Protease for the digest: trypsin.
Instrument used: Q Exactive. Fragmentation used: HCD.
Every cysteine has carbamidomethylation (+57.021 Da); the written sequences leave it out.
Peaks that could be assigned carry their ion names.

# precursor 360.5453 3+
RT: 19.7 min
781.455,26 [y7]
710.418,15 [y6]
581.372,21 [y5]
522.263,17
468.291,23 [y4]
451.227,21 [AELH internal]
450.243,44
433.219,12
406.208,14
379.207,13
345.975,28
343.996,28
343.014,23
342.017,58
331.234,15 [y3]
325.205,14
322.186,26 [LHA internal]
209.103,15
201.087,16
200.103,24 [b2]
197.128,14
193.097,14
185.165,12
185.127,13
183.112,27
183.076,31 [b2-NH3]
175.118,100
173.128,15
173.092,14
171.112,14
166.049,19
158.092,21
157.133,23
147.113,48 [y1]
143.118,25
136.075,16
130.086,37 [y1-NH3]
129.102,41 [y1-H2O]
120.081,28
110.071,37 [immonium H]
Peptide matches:
* AQVAELHALK - 0.99
Calculated monoisotopic mass: 1078.6135 Da | Precursor error: +0.5 ppm | Cleavages seen: 7 of 9 | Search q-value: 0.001 | Measured neutral mass: 1078.614 Da | Peptide ends: one end was not made by the enzyme | Order not shown by the fragments: A1-Q2, A8-L9